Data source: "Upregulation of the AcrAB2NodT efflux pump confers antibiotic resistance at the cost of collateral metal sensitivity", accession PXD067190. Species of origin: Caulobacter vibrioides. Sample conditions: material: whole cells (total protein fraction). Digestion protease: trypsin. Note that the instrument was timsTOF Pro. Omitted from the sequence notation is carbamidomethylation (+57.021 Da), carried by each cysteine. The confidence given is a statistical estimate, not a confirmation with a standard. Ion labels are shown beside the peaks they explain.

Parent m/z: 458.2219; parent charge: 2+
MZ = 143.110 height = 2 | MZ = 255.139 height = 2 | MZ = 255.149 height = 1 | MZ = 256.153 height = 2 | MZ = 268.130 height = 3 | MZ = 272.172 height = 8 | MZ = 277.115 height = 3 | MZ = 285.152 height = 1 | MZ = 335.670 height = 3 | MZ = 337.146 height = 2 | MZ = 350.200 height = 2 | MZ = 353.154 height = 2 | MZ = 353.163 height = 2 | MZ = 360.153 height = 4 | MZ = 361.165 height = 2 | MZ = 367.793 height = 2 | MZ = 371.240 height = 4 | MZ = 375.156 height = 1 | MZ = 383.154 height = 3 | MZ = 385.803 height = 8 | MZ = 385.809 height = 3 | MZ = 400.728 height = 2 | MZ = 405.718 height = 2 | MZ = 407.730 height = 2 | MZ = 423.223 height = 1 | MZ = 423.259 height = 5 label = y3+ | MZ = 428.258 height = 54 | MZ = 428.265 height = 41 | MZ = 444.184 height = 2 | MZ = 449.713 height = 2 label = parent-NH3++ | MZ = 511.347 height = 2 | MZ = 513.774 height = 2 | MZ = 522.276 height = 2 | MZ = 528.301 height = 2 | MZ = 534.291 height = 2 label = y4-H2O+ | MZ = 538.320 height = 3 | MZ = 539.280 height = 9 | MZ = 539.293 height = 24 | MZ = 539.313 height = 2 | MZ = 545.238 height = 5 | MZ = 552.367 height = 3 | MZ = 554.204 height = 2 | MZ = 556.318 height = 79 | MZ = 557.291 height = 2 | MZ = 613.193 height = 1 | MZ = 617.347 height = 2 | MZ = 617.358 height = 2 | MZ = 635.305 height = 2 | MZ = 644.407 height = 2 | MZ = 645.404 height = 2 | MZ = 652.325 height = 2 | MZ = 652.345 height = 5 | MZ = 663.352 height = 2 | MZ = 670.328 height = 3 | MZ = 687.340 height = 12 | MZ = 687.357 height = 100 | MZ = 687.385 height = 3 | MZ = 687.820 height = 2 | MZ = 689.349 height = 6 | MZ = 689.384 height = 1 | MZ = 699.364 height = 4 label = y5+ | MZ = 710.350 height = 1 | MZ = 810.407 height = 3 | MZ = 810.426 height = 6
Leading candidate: ESFELYK (likely, 80%); or other (unlikely, 20%)
Observed mass: 914.429 Da
Probable co-eluting peptide: DLMQGVPR [z=2] - y2+ 272.172, y3+ 371.240, y4+ 428.265, b5+ 545.238, y5+ 556.318, y6+ 687.357